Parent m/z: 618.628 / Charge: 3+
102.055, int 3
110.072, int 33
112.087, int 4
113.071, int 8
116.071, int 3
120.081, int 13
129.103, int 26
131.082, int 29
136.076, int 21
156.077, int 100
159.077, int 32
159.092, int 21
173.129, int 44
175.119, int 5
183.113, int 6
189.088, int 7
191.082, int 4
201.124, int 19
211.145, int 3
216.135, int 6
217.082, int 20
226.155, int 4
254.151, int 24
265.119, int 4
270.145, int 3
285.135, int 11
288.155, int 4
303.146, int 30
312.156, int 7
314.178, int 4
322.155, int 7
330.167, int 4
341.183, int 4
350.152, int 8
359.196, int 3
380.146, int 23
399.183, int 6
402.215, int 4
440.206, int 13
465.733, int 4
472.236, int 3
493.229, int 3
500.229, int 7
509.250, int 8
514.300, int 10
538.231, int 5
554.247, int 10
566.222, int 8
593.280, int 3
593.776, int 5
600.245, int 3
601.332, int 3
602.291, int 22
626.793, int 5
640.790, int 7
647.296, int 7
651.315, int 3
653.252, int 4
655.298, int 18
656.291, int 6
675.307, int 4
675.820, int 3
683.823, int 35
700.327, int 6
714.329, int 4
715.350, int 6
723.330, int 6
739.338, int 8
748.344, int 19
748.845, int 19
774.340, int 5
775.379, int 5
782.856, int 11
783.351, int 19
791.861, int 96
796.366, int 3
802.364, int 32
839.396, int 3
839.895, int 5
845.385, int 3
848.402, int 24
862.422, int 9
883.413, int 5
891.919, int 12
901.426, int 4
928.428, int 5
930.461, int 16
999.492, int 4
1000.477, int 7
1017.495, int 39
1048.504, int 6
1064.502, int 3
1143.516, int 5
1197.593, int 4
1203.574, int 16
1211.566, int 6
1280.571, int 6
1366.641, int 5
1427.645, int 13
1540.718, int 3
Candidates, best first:
1. ASISEYWSKFTNHFH (prob. 0.99)
Modified residues: none | Elemental formula: C87H116N22O24 | Calculated mass: 1852.8533 Da | Cleavages seen: 14 of 14 | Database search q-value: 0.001 | Protein's organism: Diaphorina citri
What each peak is: 102.055 imm(E), 110.072 imm(H), 120.081 imm(F), 131.082 a(2), 136.076 imm(Y), 156.077 y(1), 159.077 b(2), 159.092 imm(W), 173.129 internal SI-CO, 183.113 internal SI-H2O, 189.088 internal SE-CO, 201.124 internal SI, 216.135 internal SK, 217.082 internal SE, 254.151 b(3)-H2O, 270.145 internal SIS-H2O, 285.135 y(2)-H2O, 288.155 internal SIS, 303.146 y(2), 312.156 internal ISE-H2O, 322.155 internal YW-CO, 330.167 internal ISE, 341.183 b(4)-H2O, 350.152 internal YW, 359.196 b(4), 380.146 internal SEY, 402.215 internal WSK, 440.206 y(3), 465.733 y(7)^2, 493.229 internal ISEY, 500.229 internal FTNH, 509.250 y(8)^2, 554.247 y(4), 593.280 y(9)-H2O^2, 593.776 y(9)-NH3^2, 602.291 y(9)^2, 655.298 y(5), 675.307 y(10)-NH3^2, 683.823 y(10)^2, 739.338 y(11)-H2O^2, 748.344 y(11)^2, 748.845 y(11)^2 13C, 782.856 y(12)-H2O^2, 783.351 y(12)-NH3^2, 791.861 y(12)^2, 802.364 y(6), 839.396 y(13)-H2O^2, 839.895 y(13)-NH3^2, 848.402 y(13)^2, 883.413 y(14)-NH3^2, 891.919 y(14)^2, 930.461 y(7), 999.492 y(8)-H2O, 1017.495 y(8), 1203.574 y(9), 1366.641 y(10)

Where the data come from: Material from Diaphorina citri was analysed. Enzyme: none (no digestion step). Data were collected on Orbitrap Fusion Lumos.